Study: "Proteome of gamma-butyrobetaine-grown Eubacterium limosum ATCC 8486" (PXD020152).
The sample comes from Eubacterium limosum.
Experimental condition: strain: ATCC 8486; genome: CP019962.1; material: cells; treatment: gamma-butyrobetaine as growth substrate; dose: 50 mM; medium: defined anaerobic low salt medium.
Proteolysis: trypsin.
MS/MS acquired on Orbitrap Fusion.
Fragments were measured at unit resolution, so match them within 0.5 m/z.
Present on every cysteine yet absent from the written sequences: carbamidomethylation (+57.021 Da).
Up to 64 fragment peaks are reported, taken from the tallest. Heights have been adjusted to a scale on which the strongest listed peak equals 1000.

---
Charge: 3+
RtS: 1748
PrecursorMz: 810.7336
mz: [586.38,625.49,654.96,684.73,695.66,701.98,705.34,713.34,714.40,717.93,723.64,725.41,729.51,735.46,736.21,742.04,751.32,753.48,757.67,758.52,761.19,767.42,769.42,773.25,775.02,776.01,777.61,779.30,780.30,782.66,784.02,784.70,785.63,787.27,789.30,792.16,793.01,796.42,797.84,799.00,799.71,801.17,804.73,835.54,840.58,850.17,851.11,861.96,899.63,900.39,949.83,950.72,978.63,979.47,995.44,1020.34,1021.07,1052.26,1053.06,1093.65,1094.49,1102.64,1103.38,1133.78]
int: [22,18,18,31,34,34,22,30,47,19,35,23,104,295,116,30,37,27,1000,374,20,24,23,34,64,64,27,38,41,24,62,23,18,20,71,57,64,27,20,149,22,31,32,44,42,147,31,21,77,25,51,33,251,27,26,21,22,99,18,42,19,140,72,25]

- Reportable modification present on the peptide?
  Yes - oxidation on M4.

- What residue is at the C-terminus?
  That is lysine (K).

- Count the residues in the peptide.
  Length: 23 residues.

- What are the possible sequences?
  1. LLTM(+15.99)GTVDTGGGGCVCPEHVLLK, 0.99

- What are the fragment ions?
  835.54 y7+
995.44 y8+
850.17 y16++
978.63 y19++
1052.26 y20++
1102.64 y21++
735.46 y21+++
729.51 y21-H2O+++

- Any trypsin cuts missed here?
  Zero missed sites.